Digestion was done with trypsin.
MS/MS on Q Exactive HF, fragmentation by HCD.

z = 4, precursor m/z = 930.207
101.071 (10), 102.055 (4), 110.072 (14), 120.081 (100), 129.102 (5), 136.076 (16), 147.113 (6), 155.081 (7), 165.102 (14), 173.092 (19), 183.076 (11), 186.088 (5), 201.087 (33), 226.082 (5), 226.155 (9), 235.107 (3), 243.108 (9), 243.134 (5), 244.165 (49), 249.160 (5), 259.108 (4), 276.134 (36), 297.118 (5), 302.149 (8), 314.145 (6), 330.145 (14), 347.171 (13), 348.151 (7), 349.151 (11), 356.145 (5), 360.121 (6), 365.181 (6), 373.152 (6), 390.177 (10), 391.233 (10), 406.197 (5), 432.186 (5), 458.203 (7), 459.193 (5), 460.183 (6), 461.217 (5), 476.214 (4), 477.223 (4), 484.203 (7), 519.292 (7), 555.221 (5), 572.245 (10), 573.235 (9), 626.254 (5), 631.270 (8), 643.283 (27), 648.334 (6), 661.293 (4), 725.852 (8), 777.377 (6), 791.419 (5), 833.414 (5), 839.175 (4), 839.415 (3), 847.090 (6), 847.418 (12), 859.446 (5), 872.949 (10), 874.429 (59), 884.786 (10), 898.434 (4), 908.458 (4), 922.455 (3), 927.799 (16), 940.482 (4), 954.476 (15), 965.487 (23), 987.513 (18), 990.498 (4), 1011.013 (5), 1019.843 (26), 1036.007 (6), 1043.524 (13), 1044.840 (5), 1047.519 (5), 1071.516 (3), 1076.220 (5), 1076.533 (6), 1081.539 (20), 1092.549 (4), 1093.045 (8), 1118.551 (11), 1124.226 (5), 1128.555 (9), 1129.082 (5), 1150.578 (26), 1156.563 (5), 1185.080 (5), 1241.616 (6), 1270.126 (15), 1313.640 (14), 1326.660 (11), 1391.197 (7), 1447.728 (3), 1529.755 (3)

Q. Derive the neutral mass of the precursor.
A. 3716.799 Da, from (m/z − 1.00728) × 4.

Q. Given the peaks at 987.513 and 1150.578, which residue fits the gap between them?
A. A gap of 163.065 fits tyrosine (Y), residue mass 163.063.

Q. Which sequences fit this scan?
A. EAFQNAYLELGGLGERVLGFCHYYLPEEQFPK [0.99]

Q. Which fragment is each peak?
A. immonium Q (101.071) | a1 (102.055) | immonium H (110.072) | immonium F (120.081) | y1-H2O (129.102) | immonium Y (136.076) | y1 (147.113) | a2 (173.092) | b2-H2O (183.076) | internal NA (186.088) | b2 (201.087) | y2-H2O (226.155) | internal AY (235.107) | internal QN (243.108) | internal LE (243.134) | y2 (244.165) | internal FQ (276.134) | internal QNA (314.145) | b3-H2O (330.145) | internal AFQ (347.171) | b3 (348.151) | internal NAY (349.151) | internal PEE (356.145) | internal FQN (390.177) | y3 (391.233) | internal YLE (406.197) | b4-H2O (458.203) | internal AFQN (461.217) | b4 (476.214) | internal PEEQ (484.203) | y4 (519.292) | b5-H2O (572.245) | b5-NH3 (573.235) | internal PEEQF (631.270) | b6-H2O (643.283) | y5 (648.334) | b6 (661.293) | y11++ (725.852) | y6 (777.377) | y22+++ (847.090) | y22+++ isotope (847.418) | y7 (874.429) | y23+++ (884.786) | y24+++ (927.799) | y25+++ (965.487) | y8 (987.513) | y26+++ (1019.843) | y27+++ (1043.524) | y28+++ (1081.539) | y29+++ (1124.226) | y9 (1150.578) | y19++ (1156.563) | y21++ (1241.616) | y22++ (1270.126) | y10 (1313.640) | y23++ (1326.660) | y24++ (1391.197) | y25++ (1447.728)

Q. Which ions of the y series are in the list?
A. y1, y2, y3, y4, y5, y6, y7, y8, y9, y10, y11, y19, y21, y22, y23, y24, y25, y26, y27, y28 and y29.